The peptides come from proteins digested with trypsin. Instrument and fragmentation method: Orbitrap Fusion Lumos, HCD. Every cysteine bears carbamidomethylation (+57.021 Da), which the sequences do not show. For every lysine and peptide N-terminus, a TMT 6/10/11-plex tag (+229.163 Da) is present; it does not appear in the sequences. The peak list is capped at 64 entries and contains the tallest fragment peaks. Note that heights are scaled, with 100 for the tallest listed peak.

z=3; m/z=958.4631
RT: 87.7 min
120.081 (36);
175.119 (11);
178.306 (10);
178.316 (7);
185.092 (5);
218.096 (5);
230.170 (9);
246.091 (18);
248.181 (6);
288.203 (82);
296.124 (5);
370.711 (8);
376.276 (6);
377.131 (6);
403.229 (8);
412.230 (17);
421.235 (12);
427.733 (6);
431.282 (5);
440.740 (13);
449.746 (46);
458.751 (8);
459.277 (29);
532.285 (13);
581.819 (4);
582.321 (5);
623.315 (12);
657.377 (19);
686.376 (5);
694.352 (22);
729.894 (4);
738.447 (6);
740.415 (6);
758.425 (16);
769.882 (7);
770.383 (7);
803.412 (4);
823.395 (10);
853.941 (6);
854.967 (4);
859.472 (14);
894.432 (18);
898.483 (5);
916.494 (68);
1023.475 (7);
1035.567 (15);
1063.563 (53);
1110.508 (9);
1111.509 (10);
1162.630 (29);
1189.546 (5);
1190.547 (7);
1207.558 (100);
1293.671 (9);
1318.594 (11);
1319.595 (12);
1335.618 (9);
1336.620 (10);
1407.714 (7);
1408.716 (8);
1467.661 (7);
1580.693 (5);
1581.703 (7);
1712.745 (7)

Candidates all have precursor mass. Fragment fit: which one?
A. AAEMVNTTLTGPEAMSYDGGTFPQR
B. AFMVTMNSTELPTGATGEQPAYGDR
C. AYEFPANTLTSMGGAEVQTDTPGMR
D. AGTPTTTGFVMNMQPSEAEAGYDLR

It's D: AGTPTTTGFVMNMQPSEAEAGYDLR. Matched b and y ions: 1 for A, 1 for B, 2 for C and 21 for D.

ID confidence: high, 99%
Marked peaks: 175.119 y1 +R; 288.203 y2 +L; 403.229 y3 +D; 623.315 y5 +GY; 694.352 y6 +A; 823.395 y7 +E; 894.432 y8 +A; 1023.475 y9 +E; 1110.508 y10 +S; 1207.558 y11 +P; 1335.618 y12 +Q; 1580.693 y14 +NM; 459.277 b3 +AGT; 657.377 b5 +PT; 758.425 b6 +T; 859.472 b7 +T; 916.494 b8 +G; 1063.563 b9 +F; 1162.630 b10 +V; 1293.671 b11 +M; 1407.714 b12 +N; 1189.546 y11-H2O; 1318.594 y12-NH3; 740.415 b6-H2O; 898.483 b8-H2O; 431.282 a3; 1035.567 a9; 185.092 int PS; 218.096 int MN-CO; 246.091 int MN; 377.131 int MNM; 120.081 immonium F; 230.170 intact tag; 1111.509 y10 13C; 1319.595 y12-NH3 13C; 1336.620 y12 13C; 1408.716 b12 13C; 1581.703 y14 13C